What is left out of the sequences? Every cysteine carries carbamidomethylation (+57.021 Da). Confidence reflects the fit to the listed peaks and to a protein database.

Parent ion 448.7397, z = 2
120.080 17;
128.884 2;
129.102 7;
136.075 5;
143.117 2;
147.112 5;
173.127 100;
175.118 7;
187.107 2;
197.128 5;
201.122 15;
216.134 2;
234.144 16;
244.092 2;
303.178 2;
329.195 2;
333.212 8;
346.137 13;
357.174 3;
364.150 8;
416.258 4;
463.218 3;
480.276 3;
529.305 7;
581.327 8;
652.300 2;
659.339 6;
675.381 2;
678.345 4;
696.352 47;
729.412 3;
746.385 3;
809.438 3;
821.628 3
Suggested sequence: SLDTFVSK
P(correct): 99%
Calculated mass: 895.4651 Da
Explained intensity: 81%
Cleavages seen: 7 of 7
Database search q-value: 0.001
Peak labels: 120.080 = immonium F, 129.102 = y1-H2O, 147.112 = y1, 173.127 = a2, 187.107 = VS internal, 201.122 = b2, 216.134 = y2-H2O, 234.144 = y2, 333.212 = y3, 346.137 = DTF-H2O internal, 364.150 = DTF internal, 463.218 = DTFV internal, 480.276 = y4, 581.327 = y5, 678.345 = y6-H2O, 696.352 = y6, 809.438 = y7

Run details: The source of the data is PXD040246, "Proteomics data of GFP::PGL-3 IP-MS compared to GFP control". Source species: Caenorhabditis elegans. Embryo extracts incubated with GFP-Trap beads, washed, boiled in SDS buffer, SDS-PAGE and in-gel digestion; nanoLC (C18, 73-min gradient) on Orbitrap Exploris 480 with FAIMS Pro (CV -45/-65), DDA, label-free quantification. Experimental condition: material: embryos; treatment: heat stress (26 °C); extract: GFP-Trap immunoprecipitation. Peptides were generated by digestion with trypsin. Instrument and fragmentation method: Orbitrap Exploris 480, HCD.